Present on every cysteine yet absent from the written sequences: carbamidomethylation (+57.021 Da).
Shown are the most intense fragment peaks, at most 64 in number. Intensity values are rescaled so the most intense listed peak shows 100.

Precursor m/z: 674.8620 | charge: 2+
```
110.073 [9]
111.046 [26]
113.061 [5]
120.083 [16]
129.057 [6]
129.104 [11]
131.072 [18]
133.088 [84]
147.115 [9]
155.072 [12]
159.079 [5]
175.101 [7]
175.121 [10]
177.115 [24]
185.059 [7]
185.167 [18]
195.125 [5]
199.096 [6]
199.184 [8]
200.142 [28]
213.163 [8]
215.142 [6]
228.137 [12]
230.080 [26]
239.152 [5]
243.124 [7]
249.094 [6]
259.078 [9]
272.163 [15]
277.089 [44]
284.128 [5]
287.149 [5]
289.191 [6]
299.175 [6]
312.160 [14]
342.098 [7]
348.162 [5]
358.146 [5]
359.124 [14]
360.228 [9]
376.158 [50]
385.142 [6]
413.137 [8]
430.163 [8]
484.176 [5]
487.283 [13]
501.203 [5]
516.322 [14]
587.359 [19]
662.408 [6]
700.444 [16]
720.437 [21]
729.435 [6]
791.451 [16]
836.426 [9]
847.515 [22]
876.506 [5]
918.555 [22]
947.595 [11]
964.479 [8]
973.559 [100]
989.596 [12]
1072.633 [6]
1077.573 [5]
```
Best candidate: DNEAAFLAGVAAAK picked at isotope +1, 90%
Modifications: none | Elemental formula: C59H94N16O20 | Theoretical neutral mass: 1346.6830 Da | Matched intensity: 31% | Backbone bonds with an ion: 10 of 13 | Residues the ladder does not order: D1-N2, G9-V10
Peak assignments:
mz,ion
120.083,immonium F
129.104,y_1-H2O
147.115,y_1
200.142,y_2-H2O
228.137,int. AGV
230.080,b_2
272.163,y_3-NH3
289.191,y_3
299.175,int. AGVA
342.098,b_3-NH3
359.124,b_3
360.228,y_4
413.137,b_4-NH3
430.163,b_4
484.176,b_5-NH3
501.203,b_5
516.322,y_6
587.359,y_7
700.444,y_8
847.515,y_9
918.555,y_10
989.596,y_11
Likely co-fragmented peptide: M[Oxidation]EVPFALQLER/2 at m/z 674.85, with y_1 175.121, b_2 277.089, b_3 376.158, y_6 729.435, y_7 876.506, y_8 973.559, y_9 1072.633

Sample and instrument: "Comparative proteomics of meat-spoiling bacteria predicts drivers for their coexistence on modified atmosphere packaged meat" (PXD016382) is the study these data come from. Experimental condition: material: bacterial cells; medium: meat simulation medium; time: exponential growth phase. Protease used: trypsin. How were the spectra acquired? On Q Exactive HF-X, using HCD.